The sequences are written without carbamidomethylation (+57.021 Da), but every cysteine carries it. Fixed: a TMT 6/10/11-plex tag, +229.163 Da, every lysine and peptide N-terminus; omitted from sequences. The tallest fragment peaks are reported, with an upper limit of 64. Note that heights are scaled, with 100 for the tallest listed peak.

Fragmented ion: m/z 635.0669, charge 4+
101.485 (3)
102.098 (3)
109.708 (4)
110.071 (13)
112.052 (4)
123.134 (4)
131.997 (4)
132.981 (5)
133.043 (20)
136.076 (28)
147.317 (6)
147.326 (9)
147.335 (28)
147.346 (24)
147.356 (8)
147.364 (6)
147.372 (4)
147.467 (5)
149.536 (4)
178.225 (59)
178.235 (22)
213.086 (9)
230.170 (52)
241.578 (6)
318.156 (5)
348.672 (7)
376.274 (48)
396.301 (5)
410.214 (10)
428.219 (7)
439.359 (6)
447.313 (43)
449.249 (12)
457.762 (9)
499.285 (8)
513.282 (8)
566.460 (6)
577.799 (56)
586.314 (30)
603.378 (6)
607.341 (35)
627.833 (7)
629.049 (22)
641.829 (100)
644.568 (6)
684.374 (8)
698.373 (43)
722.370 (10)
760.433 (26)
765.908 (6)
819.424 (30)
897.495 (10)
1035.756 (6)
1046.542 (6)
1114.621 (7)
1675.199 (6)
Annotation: {"110.07": "immonium H", "133.04": "immonium C(cam)", "136.08": "immonium Y", "213.09": "int PD", "230.17": "tag ion", "376.27": "y1", "410.21": "y5 2+", "428.22": "b8 3+", "447.31": "y2", "449.25": "b5 2+", "513.28": "b6 2+", "577.80": "b7 2+", "607.34": "y3", "641.83": "b8 2+", "698.37": "b9 2+", "722.37": "y4", "760.43": "b4", "819.42": "y5", "897.50": "b5"}
Peptide candidates: {"HFVFHQEQIYCPDCAK": "almost certain, 99%"}
Cleavages seen: 11 of 15; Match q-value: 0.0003; Protein match: Four and a half LIM domains protein 1 (Fhl4, Q4FZR8); Order taken from the database: H1-F4, Y10-C11

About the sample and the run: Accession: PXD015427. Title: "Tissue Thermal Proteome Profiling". The specimen is from Rattus norvegicus. Peptides were produced with trypsin as the protease. Mass spectrometer: Q Exactive. Fragmentation method: HCD.